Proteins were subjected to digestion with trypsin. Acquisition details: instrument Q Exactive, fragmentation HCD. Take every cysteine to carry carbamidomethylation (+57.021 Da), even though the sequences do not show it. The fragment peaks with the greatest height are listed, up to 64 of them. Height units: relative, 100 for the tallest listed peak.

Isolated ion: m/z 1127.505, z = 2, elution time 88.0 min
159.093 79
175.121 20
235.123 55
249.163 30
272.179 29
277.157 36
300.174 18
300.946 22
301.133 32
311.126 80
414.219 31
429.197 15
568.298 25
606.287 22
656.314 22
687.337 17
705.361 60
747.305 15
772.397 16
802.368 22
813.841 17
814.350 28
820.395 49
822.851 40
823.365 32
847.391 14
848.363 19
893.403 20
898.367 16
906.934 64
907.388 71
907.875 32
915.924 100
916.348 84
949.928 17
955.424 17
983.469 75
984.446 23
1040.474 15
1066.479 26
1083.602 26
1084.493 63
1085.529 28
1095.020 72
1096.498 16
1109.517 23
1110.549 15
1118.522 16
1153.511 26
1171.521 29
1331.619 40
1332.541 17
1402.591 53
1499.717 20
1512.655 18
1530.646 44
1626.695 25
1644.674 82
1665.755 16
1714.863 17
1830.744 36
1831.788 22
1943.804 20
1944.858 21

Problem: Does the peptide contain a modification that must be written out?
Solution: None.

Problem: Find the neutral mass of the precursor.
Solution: 2252.995 Da, i.e. (m/z − 1.00728) × 2.

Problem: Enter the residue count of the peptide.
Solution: A total of 18 residues.

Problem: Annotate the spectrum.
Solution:
m/z 311.126: y2 +YE
m/z 235.123: b2 +HP
m/z 606.287: b5 +EEL
m/z 705.361: b6 +V
m/z 820.395: b7 +D
m/z 1084.493: b9 +YT
m/z 1171.521: b10 +S
m/z 1402.591: b12 +CA
m/z 1530.646: b13 +Q
m/z 1644.674: b14 +N
m/z 822.851: b14++
m/z 1830.744: b15 +W
m/z 687.337: b6-H2O
m/z 802.368: b7-H2O
m/z 1066.479: b9-H2O
m/z 1153.511: b10-H2O
m/z 1512.655: b13-H2O
m/z 1626.695: b14-H2O
m/z 813.841: b14-H2O++
m/z 814.350: b14-NH3++
m/z 907.388: b15-NH3++
m/z 568.298: internal-PEELV
m/z 159.093: imm(W)

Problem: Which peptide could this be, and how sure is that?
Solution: HPEELVDYTSCAQNWIYE - 0.99

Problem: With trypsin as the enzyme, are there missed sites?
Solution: Count: 0.

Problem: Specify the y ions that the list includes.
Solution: y2.

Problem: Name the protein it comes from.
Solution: Nucleoside diphosphate kinase A (NME1, P15531), residues 135 to 152.